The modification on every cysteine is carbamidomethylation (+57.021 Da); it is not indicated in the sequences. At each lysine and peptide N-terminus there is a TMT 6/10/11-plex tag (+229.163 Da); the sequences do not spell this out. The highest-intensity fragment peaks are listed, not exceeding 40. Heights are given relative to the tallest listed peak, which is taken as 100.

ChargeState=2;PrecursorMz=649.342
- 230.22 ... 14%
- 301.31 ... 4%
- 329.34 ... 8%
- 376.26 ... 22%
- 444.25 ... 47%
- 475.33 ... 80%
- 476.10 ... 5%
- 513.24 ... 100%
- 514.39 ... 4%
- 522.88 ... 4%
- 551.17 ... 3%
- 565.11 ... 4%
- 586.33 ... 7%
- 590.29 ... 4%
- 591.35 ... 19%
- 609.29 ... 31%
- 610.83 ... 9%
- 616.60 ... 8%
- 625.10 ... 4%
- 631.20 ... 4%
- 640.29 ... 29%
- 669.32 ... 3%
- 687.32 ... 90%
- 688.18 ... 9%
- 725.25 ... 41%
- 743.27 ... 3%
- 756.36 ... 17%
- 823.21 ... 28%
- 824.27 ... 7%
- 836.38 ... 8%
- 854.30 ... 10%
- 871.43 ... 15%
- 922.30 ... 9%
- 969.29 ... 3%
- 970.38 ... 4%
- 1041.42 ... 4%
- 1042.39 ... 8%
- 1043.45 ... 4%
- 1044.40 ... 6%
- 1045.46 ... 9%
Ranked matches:
1. VDS[Phospho]PDVK: firm, 99%
Chemical formula: C48[13C]8H95N10[15N]2O20P
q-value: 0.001
From protein: Hepatoma-derived growth factor-related protein 2 (HDGFL2, Q7Z4V5)
Location: 488-494
Observed mass: 1296.669 Da
Peak identities: b3-H3PO4 (513.24); y4 (687.32); y2 (475.33); b2 (444.25); b5-H3PO4 (725.25); precursor-H2O++ (640.29); b5 (823.21); y1 (376.26); y5-H3PO4 (756.36); y6-H3PO4 (871.43); y5 (854.30); b6 (922.30); y4 isotope (688.18); b1 (329.34); y5-H2O (836.38); b3-H3PO4 isotope (514.39); a1 (301.31); y3 (590.29); y4-H2O (669.32); y6 (969.29)

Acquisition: Organism(s): Homo sapiens. Recorded for this sample: strain: HEK293T; material: cells; extract: phosphopeptide enrichment (Fe-NTA); fraction: 3. For digestion, trypsin was used. The measurements used Orbitrap Fusion Lumos as the mass spectrometer and CID for fragmentation. Fragment masses are of low resolution, good to about 0.5 m/z.